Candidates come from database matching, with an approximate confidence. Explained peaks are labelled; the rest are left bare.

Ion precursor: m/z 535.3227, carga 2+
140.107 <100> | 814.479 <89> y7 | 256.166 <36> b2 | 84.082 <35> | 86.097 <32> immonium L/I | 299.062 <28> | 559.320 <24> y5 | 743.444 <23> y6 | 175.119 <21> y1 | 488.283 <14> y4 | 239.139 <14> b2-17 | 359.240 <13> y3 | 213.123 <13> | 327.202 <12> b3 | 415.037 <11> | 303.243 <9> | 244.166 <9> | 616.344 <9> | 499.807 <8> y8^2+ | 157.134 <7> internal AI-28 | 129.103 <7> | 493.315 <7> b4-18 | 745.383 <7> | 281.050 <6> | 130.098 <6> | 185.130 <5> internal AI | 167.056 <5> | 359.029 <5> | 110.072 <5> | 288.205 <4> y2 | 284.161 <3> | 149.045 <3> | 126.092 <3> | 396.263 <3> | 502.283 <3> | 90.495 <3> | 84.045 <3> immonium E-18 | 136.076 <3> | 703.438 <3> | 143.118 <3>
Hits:
#1 AK(+56.03)AK(+56.03)AEAIR (prob. 90%)
Modifications: propionylation on K2 and propionylation on K4 | Calculated monoisotopic mass: 1068.6291 Da | Precursor error: +1.6 ppm | Intensity explained: 53% | Bonds covered: 8 of 8 | Protein: Stomatin-like protein 2, mitochondrial (STOML2, Q9UJZ1) | Protein's organism: Homo sapiens | Precursor neutral mass: 1068.631 Da

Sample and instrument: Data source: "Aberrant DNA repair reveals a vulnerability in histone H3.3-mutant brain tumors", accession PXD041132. Species sampled: Homo sapiens. The sample: strain: U2OS; material: cells (histone gel bands from total extract). Peptides were generated by digestion with trypsin. The peptide ions were fragmented by HCD; the mass spectrometer was Q Exactive HF.